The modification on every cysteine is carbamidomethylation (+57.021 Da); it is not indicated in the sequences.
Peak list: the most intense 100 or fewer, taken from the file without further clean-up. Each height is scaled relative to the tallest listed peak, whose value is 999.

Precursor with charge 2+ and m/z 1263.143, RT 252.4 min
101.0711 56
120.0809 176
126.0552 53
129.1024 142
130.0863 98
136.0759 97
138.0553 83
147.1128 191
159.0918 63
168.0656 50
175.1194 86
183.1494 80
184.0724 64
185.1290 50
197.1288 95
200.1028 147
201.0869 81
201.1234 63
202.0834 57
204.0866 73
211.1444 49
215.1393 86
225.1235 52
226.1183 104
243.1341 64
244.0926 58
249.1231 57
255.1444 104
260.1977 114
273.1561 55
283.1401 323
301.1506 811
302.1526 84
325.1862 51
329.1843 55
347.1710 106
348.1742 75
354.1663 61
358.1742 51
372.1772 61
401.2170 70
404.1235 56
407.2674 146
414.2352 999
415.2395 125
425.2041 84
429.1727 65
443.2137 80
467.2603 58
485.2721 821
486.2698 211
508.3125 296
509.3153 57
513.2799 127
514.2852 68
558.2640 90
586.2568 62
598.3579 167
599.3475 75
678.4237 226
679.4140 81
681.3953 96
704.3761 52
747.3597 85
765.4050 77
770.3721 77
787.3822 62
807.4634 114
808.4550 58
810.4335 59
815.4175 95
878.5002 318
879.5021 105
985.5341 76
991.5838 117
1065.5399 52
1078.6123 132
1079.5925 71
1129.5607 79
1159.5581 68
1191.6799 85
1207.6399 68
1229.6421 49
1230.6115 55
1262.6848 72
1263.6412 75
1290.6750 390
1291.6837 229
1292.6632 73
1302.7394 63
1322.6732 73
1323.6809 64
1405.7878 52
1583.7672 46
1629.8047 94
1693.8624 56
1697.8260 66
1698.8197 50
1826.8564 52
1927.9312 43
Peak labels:
147.1128,y1
260.1977,y2
407.2674,y3
508.3125,y4
678.4237,y6
807.4634,y7
878.5002,y8
991.5838,y9
1322.6732,y12
1697.8260,y15
1927.9312,y17
202.0834,b2
301.1506,b3
414.2352,b4
485.2721,b5
598.3579,b6
129.1024,y1-H2O
130.0863,y1-NH3
184.0724,b2-H2O
283.1401,b3-H2O
467.2603,b5-H2O
681.3953,b7-H2O
810.4335,b8-H2O
273.1561,a3
185.1290,int(LA)
197.1288,int(LT-H2O)
201.0869,int(AE)
201.1234,int(TV)
215.1393,int(LT)
244.0926,int(EN)
249.1231,int(TF)
120.0809,immonium F
302.1526,b3 iso1
415.2395,b4 iso1
509.3153,y4 iso1
879.5021,y8 iso1
1323.6809,y12 iso1
1698.8197,y15 iso1
Putative peptide: (+43.01)-GTVLALTENNFDDTIAEGITFIK
Conf.: 0.99
Modifications: carbamylation on the N-terminus | Elemental formula: C112H177N27O39 | Calculated monoisotopic mass: 2524.2697 Da | Bonds covered: 15 of 22 | Protein match: Thioredoxin domain-containing protein 5 (TXNDC5, Q8NBS9) | Order taken from the database: G1-T2, T7-E8, N9-F11, D12-T14, G18-I19

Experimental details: Biological source: Homo sapiens. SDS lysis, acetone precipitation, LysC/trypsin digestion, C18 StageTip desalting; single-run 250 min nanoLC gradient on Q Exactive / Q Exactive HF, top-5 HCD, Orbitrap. The sample: material: cell line; strain: KURAMOCHI. The digesting enzyme was trypsin. Fragmentation = HCD.